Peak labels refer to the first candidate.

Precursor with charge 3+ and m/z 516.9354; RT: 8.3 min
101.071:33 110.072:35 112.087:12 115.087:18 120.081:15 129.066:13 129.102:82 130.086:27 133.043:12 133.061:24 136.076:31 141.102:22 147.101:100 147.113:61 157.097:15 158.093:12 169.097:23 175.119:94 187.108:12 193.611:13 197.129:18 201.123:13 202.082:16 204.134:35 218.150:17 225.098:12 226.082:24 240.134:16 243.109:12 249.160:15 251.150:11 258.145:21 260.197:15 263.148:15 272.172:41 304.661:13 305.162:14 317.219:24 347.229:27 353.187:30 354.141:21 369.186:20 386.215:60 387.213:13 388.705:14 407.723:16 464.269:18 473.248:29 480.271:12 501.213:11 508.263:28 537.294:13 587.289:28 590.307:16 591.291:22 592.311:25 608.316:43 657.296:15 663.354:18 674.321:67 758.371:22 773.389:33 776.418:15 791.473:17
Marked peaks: 101.071 a1, 110.072 imm H, 112.087 imm R-NH3, 158.093 y1-NH3, 175.119 y1, 193.611 y4++, 240.134 internal AVS-H2O, 258.145 internal AVS, 304.661 b5++, 353.187 b6++, 369.186 y4-NH3, 386.215 y4, 388.705 b7++, 473.248 y5, 587.289 y6, 590.307 b5-H2O, 591.291 b5-NH3, 608.316 b5, 657.296 y7-NH3, 674.321 y7, 773.389 y8
Ranked matches: {"QLHTQPAVSNSPGGR": 0.99}
Mods: none
Calculated monoisotopic mass: 1547.7805 Da
Share of listed intensity explained: 39%
Backbone bonds with an ion: 8 of 14
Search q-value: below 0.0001
Protein match: DUF4476 domain-containing protein (CHLRE_10g424600v5, A0A2K3D9F4)
Taxon: Chlamydomonas reinhardtii
Order not shown by the fragments: Q1-Q5, P12-G14

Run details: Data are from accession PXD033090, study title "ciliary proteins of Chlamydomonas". The sample comes from Chlamydomonas reinhardtii. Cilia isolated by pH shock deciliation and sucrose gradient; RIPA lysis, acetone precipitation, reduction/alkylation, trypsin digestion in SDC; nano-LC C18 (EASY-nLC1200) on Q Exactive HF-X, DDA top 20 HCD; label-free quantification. The sample: strain: 21gr (CC-1690, mt+); genotype: wild type; material: cilia. Digestion of the proteins employed trypsin. Fragmentation type: HCD.